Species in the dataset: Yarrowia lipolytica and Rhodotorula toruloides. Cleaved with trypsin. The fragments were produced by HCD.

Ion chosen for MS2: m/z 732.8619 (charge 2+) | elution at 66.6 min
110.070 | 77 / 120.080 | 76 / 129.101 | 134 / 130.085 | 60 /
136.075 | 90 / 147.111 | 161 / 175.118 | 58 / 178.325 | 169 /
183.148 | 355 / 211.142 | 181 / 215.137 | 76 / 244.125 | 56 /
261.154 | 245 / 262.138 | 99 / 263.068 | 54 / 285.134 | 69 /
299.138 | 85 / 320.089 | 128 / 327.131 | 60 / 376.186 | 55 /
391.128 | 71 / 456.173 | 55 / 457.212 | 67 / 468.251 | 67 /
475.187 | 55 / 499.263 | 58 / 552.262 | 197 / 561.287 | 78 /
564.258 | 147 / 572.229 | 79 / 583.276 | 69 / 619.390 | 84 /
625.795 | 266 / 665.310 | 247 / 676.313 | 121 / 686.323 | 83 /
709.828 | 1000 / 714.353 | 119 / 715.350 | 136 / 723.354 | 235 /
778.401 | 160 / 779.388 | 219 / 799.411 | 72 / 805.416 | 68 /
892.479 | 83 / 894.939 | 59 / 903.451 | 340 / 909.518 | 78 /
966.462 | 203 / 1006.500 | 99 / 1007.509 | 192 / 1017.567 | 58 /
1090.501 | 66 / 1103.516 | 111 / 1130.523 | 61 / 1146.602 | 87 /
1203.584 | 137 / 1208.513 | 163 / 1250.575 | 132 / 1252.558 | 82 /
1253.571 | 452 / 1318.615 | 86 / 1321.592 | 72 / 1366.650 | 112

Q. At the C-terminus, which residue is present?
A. Lysine, i.e. K.

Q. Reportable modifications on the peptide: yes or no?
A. Yes: N-ethylmaleimide on C6.

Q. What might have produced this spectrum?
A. LTFHYC[Nethylmaleimide]SLIDK [99%]

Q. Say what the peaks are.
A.
* 110.07 = Imm-H
* 120.08 = Imm-F
* 129.10 = y(1)-H2O
* 130.09 = y(1)-NH3
* 136.08 = Imm-Y
* 147.11 = y(1)
* 215.14 = b(2)
* 244.13 = y(2)-H2O
* 262.14 = y(2)
* 499.26 = b(4)
* 552.26 = y(8)^2
* 625.80 = y(9)^2
* 676.31 = y(10)^2
* 966.46 = y(7)
* 1090.50 = b(8)
* 1103.52 = y(8)
* 1203.58 = b(9)
* 1250.58 = y(9)
* 1318.62 = b(10)
Probable second peptide in the scan: DM[Oxidation]GAPYADNVELVSFHSISK (3+, m/z 732.68): b(2) 263.07, b(3) 320.09, b(4) 391.13, y(7) 805.42, y(9) 1017.57